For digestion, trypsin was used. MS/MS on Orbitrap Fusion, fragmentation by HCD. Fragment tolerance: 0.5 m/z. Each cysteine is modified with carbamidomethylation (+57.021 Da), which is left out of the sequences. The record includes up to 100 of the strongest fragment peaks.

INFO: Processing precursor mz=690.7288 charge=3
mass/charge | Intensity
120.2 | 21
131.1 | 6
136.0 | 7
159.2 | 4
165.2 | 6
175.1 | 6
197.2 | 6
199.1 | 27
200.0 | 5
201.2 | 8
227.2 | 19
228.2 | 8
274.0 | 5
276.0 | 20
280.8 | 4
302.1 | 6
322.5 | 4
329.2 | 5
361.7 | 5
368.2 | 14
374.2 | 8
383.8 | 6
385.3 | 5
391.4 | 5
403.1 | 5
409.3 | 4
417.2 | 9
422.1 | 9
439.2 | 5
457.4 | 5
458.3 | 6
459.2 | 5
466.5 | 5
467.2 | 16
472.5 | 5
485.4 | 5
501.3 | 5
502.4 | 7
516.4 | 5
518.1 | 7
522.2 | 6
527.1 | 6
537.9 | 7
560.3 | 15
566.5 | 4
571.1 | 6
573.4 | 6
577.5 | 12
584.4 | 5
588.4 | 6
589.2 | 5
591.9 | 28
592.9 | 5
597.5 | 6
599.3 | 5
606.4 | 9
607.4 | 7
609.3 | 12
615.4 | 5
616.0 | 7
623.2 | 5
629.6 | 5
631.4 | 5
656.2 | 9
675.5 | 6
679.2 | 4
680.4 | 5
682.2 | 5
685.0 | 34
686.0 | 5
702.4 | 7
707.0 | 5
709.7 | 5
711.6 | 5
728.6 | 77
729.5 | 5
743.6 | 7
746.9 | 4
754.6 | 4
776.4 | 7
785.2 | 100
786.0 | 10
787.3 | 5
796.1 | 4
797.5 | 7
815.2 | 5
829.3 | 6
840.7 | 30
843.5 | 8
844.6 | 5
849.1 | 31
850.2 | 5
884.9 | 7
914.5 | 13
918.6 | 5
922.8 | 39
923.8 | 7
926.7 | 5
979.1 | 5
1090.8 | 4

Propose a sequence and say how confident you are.
LLFQLSGEPVLVVDAGTRR
Match probability: 99%

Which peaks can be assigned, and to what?
120.2: imm. F, 175.1: y1, 199.1: a2, 227.2: b2, 374.2: b3, 502.4: b4, 560.3: y5, 591.9: y11²⁺, 615.4: b5, 656.2: y12²⁺, 702.4: b6, 728.6: y14²⁺, 785.2: y15²⁺, 849.1: y16²⁺, 922.8: y17²⁺

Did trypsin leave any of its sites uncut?
1; cleavage was missed after R18.